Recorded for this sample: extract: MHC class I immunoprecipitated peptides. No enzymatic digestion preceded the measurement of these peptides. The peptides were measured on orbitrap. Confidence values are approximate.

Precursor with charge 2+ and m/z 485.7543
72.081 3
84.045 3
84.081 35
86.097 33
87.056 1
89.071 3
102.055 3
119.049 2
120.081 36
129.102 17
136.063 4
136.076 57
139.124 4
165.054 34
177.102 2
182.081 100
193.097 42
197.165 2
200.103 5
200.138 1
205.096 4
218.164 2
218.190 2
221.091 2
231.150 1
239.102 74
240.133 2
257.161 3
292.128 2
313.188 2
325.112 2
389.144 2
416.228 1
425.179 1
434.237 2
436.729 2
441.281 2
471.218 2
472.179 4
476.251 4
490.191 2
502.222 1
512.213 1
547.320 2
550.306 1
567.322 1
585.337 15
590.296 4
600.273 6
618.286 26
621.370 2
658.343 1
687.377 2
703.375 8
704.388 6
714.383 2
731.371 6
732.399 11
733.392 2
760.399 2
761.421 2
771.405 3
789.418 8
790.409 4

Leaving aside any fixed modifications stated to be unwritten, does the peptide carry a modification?
None to report.

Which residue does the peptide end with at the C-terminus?
Residue: tyrosine (Y).

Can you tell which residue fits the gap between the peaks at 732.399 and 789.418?
That is a gap of 57.019, so it matches glycine (G) (residue mass 57.021).

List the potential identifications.
KQALSGFGY 99%

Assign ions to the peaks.
182.081 = y1; 239.102 = y2; 136.076 = Imm-Y; 120.081 = Imm-F; 84.081 = Imm-K-NH3; 86.097 = Imm-L/I; 585.337 = b6; 732.399 = b7; 789.418 = b8; 200.103 = QA internal; 205.096 = GF internal; 257.161 = b2; 84.045 = Imm-Q-NH3; 771.405 = b8-H2O; 313.188 = QAL internal; 441.281 = b4; 177.102 = GF-CO internal; 714.383 = b7-H2O; 292.128 = SGF internal; 221.091 = y2-H2O; 240.133 = b2-NH3; 425.179 = y4-H2O; 567.322 = b6-H2O; 512.213 = y5-H2O

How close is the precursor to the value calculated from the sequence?
m/z calculated: 485.7533. Resulting error: +2.1 ppm.

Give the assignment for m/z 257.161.
The peak at m/z 257.161 is b2: the first 2 residues (KQ), charge 1+.

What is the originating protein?
Programmed cell death protein 6 (PDCD6, O75340), residues 116 to 124.